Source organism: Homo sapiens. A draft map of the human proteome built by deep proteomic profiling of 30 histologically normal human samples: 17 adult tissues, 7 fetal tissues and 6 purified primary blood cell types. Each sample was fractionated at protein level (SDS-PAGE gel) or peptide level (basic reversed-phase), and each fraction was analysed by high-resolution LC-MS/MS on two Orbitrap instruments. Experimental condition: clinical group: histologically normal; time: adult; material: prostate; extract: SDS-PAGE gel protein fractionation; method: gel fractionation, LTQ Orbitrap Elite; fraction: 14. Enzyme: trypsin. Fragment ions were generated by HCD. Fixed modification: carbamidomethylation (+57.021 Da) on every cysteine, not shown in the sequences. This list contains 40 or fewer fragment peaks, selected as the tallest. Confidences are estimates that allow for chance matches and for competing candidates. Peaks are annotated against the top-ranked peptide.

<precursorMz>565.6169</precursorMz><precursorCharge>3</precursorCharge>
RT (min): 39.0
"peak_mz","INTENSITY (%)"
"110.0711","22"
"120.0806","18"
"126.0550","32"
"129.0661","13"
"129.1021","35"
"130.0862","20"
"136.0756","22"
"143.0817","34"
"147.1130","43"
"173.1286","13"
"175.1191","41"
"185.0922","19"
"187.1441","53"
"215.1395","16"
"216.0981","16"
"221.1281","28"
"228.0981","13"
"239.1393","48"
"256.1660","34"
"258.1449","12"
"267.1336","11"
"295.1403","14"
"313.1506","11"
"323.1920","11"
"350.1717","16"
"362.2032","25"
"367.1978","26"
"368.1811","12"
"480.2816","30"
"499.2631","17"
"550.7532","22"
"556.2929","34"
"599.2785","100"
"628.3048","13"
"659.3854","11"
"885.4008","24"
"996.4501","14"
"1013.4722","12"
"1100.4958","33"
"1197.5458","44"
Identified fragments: 147.1130: y1, 362.2032: y3, 499.2631: y4, 628.3048: y5, 885.4008: y7, 1013.4722: y8, 1100.4958: y9, 550.7532: y9 2+, 1197.5458: y10, 599.2785: y10 2+, 129.1021: y1-H2O, 130.0862: y1-NH3, 258.1449: y2-NH3, 267.1336: b2-NH3, 367.1978: b3-H2O, 368.1811: b3-NH3, 480.2816: b4-H2O, 143.0817: a1, 256.1660: a2, 185.0922: PS internal, 187.1441: IT-CO internal, 215.1395: IT internal, 216.0981: SQ internal, 295.1403: PSQ-H2O internal, 313.1506: PSQ internal, 110.0711: H immonium
Ranking:
1. (ac)-QITIPSQEQEHSQK | 0.99
Calculated mass: 1693.8271 Da
Backbone bonds with an ion: 8 of 13
Species: Homo sapiens
Neutral mass: 1693.829 Da
Order not fixed by the main ion series: Q1-I4, E8-Q9, S12-Q13